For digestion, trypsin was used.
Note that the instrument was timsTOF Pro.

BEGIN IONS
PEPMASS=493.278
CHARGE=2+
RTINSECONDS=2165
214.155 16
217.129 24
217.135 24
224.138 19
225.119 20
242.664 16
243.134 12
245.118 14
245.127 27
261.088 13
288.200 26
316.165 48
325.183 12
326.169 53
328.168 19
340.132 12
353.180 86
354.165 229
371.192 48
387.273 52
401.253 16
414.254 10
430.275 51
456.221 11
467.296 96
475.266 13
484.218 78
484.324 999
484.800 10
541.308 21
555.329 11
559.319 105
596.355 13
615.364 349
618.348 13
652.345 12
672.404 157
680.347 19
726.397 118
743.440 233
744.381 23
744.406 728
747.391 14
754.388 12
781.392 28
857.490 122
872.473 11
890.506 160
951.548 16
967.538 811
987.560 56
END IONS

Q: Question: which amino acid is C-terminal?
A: R, arginine.

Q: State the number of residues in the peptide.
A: 8 residues.

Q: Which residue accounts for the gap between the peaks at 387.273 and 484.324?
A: The gap amounts to 97.051; the matching residue is proline (P) at residue mass 97.053.

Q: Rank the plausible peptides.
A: QLEMPVIR
ID confidence: 99%

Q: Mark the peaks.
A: 214.155 [a2], 224.138 [b2-H2O], 242.664 [y4^2], 243.134 [internal LE], 261.088 [internal EM], 288.200 [y2], 328.168 [internal MPV], 353.180 [b3-H2O], 354.165 [b3-NH3], 371.192 [b3], 387.273 [y3], 467.296 [y4-NH3], 484.218 [b4-H2O], 484.324 [y4], 615.364 [y5], 680.347 [b6-H2O], 726.397 [y6-H2O], 744.406 [y6], 857.490 [y7]

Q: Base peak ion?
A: Ion: y4. m/z: 484.324. Corresponds to the last 4 residues (PVIR), charge 1+.